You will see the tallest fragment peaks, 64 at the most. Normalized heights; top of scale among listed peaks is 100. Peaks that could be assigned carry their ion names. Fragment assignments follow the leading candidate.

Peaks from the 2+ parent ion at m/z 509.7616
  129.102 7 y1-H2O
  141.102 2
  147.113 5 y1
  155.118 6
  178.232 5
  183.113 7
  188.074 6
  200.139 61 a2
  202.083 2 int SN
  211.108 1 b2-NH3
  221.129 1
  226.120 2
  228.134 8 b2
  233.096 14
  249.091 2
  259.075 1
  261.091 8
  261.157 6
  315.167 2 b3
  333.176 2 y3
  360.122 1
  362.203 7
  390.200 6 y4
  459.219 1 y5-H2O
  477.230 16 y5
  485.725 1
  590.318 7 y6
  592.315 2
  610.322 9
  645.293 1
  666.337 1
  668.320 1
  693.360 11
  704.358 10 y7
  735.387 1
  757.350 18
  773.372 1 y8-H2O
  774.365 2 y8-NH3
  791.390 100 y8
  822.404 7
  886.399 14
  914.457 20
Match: NISNLSGGEK, confident, 99%
Molecular formula: C41H71N13O17; Mass error: -0.4 ppm; Intensity explained: 60%; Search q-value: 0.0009; Neutral mass: 1017.509 Da; Order taken from the database: N1-I2, G8-E9

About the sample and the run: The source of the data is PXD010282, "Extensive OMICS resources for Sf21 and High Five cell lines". Species in the dataset: Spodoptera frugiperda and Trichoplusia ni. The sample: strain: High Five; material: cells; extract: tryptic peptides, high pH reversed-phase prefractionated; method: MaxQuant Andromeda peak list, HCD FTMS. Proteins were cut into peptides with trypsin. Multiply charged fragments may be listed at their singly charged m/z, since the data were charge-deconvoluted.